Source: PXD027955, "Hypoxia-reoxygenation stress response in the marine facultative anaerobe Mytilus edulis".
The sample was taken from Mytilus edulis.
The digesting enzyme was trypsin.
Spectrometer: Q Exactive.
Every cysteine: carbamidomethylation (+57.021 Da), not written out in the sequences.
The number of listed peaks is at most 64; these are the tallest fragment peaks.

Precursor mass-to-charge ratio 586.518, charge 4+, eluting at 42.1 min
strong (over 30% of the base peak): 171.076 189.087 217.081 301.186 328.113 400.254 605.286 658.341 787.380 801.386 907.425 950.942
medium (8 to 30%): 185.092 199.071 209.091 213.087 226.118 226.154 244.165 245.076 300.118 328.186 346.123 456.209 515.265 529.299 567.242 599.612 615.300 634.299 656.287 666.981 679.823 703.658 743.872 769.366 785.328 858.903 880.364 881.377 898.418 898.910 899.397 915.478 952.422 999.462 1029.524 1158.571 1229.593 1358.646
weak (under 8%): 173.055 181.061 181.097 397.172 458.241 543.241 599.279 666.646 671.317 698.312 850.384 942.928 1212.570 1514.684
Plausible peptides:
- TDEPSPDDKEAENKEEEVGPK | 99%
Theoretical neutral mass: 2342.0398 Da
Bonds covered: 18 of 20
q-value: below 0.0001
Taxon: Mytilus edulis
Neutral mass: 2342.043 Da
Order not fixed by the main ion series: T1-D2, P20-K21
Marked peaks:
ion	m/z
b2	217.081
y16^2	907.425
y7	787.380
y3	301.186
a2	189.087
y6	658.341
y16^3	605.286
y4	400.254
b3-18	328.113
y17^2	950.942
y14^2	801.386
internal PS	185.092
y11	1229.593
y2	244.165
y13^2	743.872
y15^2	858.903
y12	1358.646
y8	915.478
internal DE	245.076
y9	1029.524
y5	529.299
y9^2	515.265
y17^3	634.299
b3	346.123
y11^2	615.300
y18^3 iso1	666.981
internal PDDK	456.209
internal PD	213.087
b2-18	199.071
y16-17^2	898.910
y10	1158.571
internal SPD	300.118
y18^2	999.462
y16-18^2	898.418
y7-18	769.366
internal PDDKEA	656.287
y12^2	679.823
y2-18	226.154
y15-17^2	850.384
internal PSPD	397.172
y12-17^2	671.317
y8^2	458.241
y11-17	1212.570
y18^3	666.646